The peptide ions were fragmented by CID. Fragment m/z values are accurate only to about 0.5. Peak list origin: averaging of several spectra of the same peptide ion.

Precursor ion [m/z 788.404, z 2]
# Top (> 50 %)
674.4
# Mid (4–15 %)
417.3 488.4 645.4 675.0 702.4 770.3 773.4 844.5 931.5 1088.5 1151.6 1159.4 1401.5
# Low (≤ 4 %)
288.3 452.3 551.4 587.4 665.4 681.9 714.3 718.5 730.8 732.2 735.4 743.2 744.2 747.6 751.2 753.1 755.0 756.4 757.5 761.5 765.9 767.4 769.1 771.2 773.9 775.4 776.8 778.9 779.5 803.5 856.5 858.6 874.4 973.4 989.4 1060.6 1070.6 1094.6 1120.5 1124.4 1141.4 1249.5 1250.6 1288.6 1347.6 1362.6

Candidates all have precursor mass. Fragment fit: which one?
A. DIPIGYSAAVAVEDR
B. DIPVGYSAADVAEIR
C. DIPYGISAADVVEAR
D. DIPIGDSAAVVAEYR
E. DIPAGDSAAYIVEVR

DIPVGYSAADVAEIR, listed as B. Matches among the b and y ions: 5 for A, 23 for B, 5 for C, 6 for D and 6 for E.

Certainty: 99%
Peak identities:
- 674.4: y_13²⁺
- 931.5: y_9
- 1159.4: b_12
- 1151.6: y_11
- 773.4: y_7
- 702.4: y_6
- 417.3: y_3
- 645.4: b_6
- 844.5: y_8
- 488.4: y_4
- 1088.5: b_11
- 874.4: b_9
- 779.5: precursor-H2O²⁺
- 1094.6: y_10
- 1288.6: b_13
- 665.4: y_13-H2O²⁺
- 775.4: a_8
- 587.4: y_5
- 288.3: y_2
- 714.3: b_7-H2O